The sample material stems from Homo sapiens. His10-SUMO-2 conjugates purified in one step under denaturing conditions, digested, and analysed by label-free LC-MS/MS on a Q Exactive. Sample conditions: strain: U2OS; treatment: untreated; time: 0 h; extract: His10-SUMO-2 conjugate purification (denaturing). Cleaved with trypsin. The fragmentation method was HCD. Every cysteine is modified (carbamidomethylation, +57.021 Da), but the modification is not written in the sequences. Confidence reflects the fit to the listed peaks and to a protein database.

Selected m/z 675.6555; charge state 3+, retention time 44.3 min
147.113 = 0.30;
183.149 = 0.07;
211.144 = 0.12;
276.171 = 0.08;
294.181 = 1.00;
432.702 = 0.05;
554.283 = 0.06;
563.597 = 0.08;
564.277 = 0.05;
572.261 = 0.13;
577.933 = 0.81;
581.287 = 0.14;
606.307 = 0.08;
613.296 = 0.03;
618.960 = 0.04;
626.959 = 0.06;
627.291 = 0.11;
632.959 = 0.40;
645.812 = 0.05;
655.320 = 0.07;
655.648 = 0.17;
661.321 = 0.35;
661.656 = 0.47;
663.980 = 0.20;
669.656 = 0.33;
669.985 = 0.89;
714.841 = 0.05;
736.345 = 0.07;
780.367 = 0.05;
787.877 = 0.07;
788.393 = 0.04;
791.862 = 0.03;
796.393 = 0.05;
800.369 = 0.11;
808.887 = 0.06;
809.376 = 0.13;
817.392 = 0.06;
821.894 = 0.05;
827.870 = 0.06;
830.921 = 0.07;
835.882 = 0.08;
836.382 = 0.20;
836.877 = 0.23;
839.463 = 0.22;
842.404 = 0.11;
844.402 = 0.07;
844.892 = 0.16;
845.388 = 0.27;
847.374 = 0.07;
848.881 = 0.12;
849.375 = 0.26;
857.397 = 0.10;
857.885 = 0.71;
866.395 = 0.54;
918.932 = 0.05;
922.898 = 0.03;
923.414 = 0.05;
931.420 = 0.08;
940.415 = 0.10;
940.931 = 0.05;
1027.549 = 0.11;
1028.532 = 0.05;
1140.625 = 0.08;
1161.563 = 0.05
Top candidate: [Carbamyl]-YSRREEYRGFTQDFK
Probability correct: 99%
Mods: carbamylation on the N-terminus | Precursor error: -2.6 ppm | Precursor neutral mass: 2023.945 Da
Fragment assignments:
147.113 = 0.30 y1;
183.149 = 0.07 n/a;
211.144 = 0.12 n/a;
276.171 = 0.08 y2-H2O;
294.181 = 1.00 y2;
432.702 = 0.05 b6(2+);
554.283 = 0.06 n/a;
563.597 = 0.08 n/a;
564.277 = 0.05 n/a;
572.261 = 0.13 n/a;
577.933 = 0.81 n/a;
581.287 = 0.14 y9(2+);
606.307 = 0.08 b4;
613.296 = 0.03 n/a;
618.960 = 0.04 n/a;
626.959 = 0.06 n/a;
627.291 = 0.11 n/a;
632.959 = 0.40 n/a;
645.812 = 0.05 y10(2+);
655.320 = 0.07 n/a;
655.648 = 0.17 n/a;
661.321 = 0.35 n/a;
661.656 = 0.47 n/a;
663.980 = 0.20 n/a;
669.656 = 0.33 p-H2O(3+);
669.985 = 0.89 p-NH3(3+);
714.841 = 0.05 n/a;
736.345 = 0.07 b11-NH3(2+);
780.367 = 0.05 n/a;
787.877 = 0.07 n/a;
788.393 = 0.04 n/a;
791.862 = 0.03 n/a;
796.393 = 0.05 n/a;
800.369 = 0.11 b12-NH3(2+);
808.887 = 0.06 b12(2+);
809.376 = 0.13 n/a;
817.392 = 0.06 n/a;
821.894 = 0.05 n/a;
827.870 = 0.06 n/a;
830.921 = 0.07 n/a;
835.882 = 0.08 n/a;
836.382 = 0.20 n/a;
836.877 = 0.23 n/a;
839.463 = 0.22 n/a;
842.404 = 0.11 y7;
844.402 = 0.07 n/a;
844.892 = 0.16 n/a;
845.388 = 0.27 n/a;
847.374 = 0.07 b6-NH3;
848.881 = 0.12 n/a;
849.375 = 0.26 n/a;
857.397 = 0.10 b13-H2O(2+);
857.885 = 0.71 b13-NH3(2+);
866.395 = 0.54 b13(2+);
918.932 = 0.05 n/a;
922.898 = 0.03 n/a;
923.414 = 0.05 n/a;
931.420 = 0.08 b14-NH3(2+);
940.415 = 0.10 n/a;
940.931 = 0.05 n/a;
1027.549 = 0.11 n/a;
1028.532 = 0.05 n/a;
1140.625 = 0.08 n/a;
1161.563 = 0.05 y9